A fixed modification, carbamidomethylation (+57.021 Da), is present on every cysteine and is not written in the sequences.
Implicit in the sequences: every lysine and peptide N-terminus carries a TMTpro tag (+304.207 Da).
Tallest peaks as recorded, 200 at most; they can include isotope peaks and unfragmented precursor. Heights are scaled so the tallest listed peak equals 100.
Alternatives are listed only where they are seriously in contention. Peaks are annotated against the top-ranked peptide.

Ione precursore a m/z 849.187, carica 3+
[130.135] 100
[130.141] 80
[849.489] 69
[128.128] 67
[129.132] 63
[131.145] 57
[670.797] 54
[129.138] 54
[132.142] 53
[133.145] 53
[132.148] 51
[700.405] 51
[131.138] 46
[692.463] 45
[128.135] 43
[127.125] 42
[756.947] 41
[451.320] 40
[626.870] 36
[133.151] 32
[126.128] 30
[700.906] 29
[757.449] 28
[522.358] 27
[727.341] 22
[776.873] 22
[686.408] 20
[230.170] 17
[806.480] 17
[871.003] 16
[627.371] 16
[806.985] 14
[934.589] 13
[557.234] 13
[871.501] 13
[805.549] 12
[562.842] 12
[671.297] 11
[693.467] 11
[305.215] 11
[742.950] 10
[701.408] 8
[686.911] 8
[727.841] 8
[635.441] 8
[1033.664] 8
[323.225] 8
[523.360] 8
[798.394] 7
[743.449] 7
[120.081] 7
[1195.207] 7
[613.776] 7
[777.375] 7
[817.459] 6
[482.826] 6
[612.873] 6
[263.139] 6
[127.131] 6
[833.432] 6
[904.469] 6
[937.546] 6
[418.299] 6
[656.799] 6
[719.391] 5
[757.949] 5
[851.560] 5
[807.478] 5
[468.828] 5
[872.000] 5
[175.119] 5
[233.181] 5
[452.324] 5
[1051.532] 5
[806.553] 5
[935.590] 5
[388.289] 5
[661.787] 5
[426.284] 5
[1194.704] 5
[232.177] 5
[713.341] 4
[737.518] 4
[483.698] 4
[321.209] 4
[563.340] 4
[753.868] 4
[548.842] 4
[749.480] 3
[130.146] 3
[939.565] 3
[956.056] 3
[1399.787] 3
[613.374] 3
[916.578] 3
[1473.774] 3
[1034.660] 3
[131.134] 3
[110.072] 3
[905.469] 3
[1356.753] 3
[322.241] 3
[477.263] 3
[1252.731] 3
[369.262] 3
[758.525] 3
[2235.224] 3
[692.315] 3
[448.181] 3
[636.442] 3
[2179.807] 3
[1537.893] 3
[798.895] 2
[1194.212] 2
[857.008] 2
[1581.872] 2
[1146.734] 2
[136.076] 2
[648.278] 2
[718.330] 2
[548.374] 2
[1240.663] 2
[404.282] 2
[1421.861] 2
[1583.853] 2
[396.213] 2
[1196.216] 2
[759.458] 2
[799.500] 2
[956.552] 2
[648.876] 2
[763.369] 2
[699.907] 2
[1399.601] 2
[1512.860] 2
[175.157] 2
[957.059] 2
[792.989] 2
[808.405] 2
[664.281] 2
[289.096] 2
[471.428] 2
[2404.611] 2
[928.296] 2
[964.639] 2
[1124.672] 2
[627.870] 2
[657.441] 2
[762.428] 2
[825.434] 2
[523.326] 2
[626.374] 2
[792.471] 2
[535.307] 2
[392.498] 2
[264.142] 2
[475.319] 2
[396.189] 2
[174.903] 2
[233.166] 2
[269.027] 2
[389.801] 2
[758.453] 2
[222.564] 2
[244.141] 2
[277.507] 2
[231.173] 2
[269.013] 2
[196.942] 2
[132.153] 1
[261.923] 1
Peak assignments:
- y1 +K, 451.320
- y2 +A, 522.358
- y3 +L, 635.441
- y4 +G, 692.463
- y5 +I, 805.549
- y6 +E, 934.589
- y7 +V, 1033.664
- y8 +L, 1146.734
- y10 +QF, 1421.861
- b1 +K, 737.518
- b1^2, 369.262
- b2 +N, 851.560
- b2^2, 426.284
- b3 +I, 964.639
- b3^2, 482.826
- b4 +C, 1124.672
- b4^2, 562.842
- b5 +Q, 1252.731
- b5^2, 626.870
- b6^2 +F, 700.405
- b7^2 +L, 756.947
- b8^2 +V, 806.480
- b9^2 +E, 871.003
- b11^2 +IG, 956.056
- y6-H2O, 916.578
- internal CQ, 289.096
- immonium F, 120.081
- cleaved tag, 305.215
- reporter ion, 126.128
- reporter ion, 127.125
- reporter ion, 127.131
- reporter ion, 128.128
- reporter ion, 128.135
- reporter ion, 129.132
- reporter ion, 129.138
- reporter ion, 130.135
- reporter ion, 130.141
- reporter ion, 130.146
- reporter ion, 131.134
- reporter ion, 131.138
- reporter ion, 131.145
- reporter ion, 132.142
- reporter ion, 132.148
- reporter ion, 132.153
- reporter ion, 133.145
- reporter ion, 133.151
- y1 iso1, 452.324
- y2 iso1, 523.360
- b4^2 iso1, 563.340
- b5^2 iso1, 627.371
- b5^2 iso2, 627.870
- y3 iso1, 636.442
- y4 iso1, 693.467
- b6^2 iso1, 700.906
- b6^2 iso2, 701.408
- b7^2 iso1, 757.449
- b7^2 iso2, 757.949
- b7^2 iso3, 758.453
- y5 iso1, 806.553
- b8^2 iso1, 806.985
- b9^2 iso1, 871.501
- b9^2 iso2, 872.000
- y6 iso1, 935.590
- b11^2 iso1, 956.552
- b11^2 iso2, 957.059
- y7 iso1, 1034.660
Peptide call: KNICQFLVEIGLAK
Probability: 99%
Calculated mass: 2544.5283 Da
Bonds covered: 13 of 13
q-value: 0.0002
Source protein: Eukaryotic translation initiation factor 1 (EIF1, P41567)
Position in protein: 91-104

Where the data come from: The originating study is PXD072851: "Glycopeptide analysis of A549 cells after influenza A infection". Sample conditions: organism: Homo sapiens; influenza A virus; strain: A549; material: cells; fraction: F14. Cleavage enzyme: trypsin. The peptide ions were fragmented by HCD.